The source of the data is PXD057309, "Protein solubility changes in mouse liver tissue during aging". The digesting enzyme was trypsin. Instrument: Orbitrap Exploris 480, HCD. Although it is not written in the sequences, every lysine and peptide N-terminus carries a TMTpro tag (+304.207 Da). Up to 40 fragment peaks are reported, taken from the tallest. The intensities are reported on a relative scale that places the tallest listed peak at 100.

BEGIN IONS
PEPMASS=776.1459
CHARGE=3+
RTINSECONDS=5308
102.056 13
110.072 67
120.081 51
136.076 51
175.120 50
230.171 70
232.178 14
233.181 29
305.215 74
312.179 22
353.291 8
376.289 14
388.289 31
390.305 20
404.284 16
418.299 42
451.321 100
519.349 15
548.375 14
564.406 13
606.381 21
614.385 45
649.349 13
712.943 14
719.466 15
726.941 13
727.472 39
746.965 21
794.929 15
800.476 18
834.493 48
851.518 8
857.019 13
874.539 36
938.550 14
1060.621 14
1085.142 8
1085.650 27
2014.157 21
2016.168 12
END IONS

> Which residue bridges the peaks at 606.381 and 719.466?
For a gap of 113.085, the match is leucine or isoleucine (L/I), with residue mass 113.084.

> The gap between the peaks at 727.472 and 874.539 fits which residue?
Delta = 147.067; match: phenylalanine (F) (residue mass 147.068).

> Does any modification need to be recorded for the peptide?
No reportable modification.

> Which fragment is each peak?
120.081: immonium F
136.076: immonium Y
305.215: tag ion
390.305: a1
418.299: b1
451.321: y1
519.349: b2
606.381: b3
614.385: y2
719.466: b4
726.941: b7^2
727.472: y3
746.965: y6^2
800.476: b8^2
834.493: b5
857.019: b9^2
874.539: y4
938.550: b10^2
1060.621: y5

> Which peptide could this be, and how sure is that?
{"LTSIDKWFLYK": 0.99}

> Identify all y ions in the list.
y1, y2, y3, y4, y5 and y6.